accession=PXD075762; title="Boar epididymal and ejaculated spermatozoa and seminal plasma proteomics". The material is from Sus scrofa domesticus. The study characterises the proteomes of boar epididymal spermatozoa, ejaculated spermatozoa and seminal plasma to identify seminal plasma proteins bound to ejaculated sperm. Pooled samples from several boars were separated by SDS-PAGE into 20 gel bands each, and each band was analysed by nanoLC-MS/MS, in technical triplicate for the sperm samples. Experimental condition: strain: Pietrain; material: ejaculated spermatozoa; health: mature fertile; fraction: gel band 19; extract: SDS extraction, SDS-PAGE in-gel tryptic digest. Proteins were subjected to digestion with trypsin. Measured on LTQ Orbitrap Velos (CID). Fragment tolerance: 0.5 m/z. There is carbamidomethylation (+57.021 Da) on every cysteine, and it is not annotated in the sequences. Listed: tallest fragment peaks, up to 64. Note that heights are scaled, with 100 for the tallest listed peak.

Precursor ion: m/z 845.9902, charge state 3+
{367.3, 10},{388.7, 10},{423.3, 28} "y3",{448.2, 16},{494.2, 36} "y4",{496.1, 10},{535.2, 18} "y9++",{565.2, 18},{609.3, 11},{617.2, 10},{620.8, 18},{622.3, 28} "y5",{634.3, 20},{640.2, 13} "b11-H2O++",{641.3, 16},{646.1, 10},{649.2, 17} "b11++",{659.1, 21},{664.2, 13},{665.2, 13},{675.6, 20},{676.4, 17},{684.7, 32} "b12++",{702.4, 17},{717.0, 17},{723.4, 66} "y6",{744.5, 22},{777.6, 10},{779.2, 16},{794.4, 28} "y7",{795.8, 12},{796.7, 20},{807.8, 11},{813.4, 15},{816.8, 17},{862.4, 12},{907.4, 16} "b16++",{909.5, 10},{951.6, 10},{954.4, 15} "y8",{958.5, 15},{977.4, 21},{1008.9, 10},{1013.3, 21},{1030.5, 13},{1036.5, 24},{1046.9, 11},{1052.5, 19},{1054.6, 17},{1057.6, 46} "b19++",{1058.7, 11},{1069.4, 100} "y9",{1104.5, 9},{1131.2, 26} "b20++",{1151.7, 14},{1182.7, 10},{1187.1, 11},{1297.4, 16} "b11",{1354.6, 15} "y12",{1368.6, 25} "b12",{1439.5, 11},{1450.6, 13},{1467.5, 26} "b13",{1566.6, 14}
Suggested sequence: NADM(+31.99)SEDMQQDAVDCATQAM(+15.99)EK
Estimated probability: 65%
Other possibilities: NADMSEDM(+31.99)QQDAVDCATQAM(+15.99)EK (15%)
The fragments leave the site open.
Measured neutral mass: 2534.949 Da